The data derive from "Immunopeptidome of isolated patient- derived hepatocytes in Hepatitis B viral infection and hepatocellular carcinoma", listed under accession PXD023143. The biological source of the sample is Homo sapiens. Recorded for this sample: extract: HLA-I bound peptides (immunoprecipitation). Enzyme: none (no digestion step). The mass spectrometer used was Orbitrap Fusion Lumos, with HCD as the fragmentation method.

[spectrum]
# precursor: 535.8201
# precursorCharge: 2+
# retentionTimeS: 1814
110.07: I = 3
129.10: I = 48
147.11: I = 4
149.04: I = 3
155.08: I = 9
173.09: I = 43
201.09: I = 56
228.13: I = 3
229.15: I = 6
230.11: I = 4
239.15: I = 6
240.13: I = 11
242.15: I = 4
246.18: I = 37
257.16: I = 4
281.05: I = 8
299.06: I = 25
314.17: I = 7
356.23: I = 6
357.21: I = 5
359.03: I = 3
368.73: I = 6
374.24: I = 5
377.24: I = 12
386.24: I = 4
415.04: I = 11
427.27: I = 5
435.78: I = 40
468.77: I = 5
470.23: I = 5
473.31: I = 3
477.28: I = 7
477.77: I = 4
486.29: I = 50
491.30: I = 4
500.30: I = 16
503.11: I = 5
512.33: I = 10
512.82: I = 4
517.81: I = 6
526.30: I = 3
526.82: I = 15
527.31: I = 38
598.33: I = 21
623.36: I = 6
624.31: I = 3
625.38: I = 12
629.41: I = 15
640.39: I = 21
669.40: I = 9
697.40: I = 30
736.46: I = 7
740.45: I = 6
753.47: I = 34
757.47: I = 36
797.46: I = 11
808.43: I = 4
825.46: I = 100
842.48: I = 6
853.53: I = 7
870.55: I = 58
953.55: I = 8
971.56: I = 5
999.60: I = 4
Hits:
- AELQRVQKV [0.99]
Precursor mass error: +1.2 ppm; Bonds covered: 8 of 8; From protein: Major vault protein (MVP, Q14764); Position in protein: 757-765; Protein's organism: Homo sapiens; Order not shown by the fragments: none
Assignments: 173.09 [a2]; 201.09 [b2]; 228.13 [internal VQ]; 229.15 [y2-NH3]; 242.15 [internal LQ]; 246.18 [y2]; 257.16 [internal QK]; 314.17 [b3]; 356.23 [y3-H2O]; 357.21 [y3-NH3]; 374.24 [y3]; 427.27 [y7-NH3++]; 435.78 [y7++]; 468.77 [b8-NH3++]; 473.31 [y4]; 477.28 [b8++]; 491.30 [y8-H2O++]; 500.30 [y8++]; 512.33 [internal RVQK]; 526.82 [p-H2O++]; 527.31 [p-NH3++]; 598.33 [b5]; 629.41 [y5]; 669.40 [a6]; 697.40 [b6]; 740.45 [y6-NH3]; 757.47 [y6]; 797.46 [a7]; 808.43 [b7-NH3]; 825.46 [b7]; 853.53 [y7-NH3]; 870.55 [y7]; 953.55 [b8]; 999.60 [y8]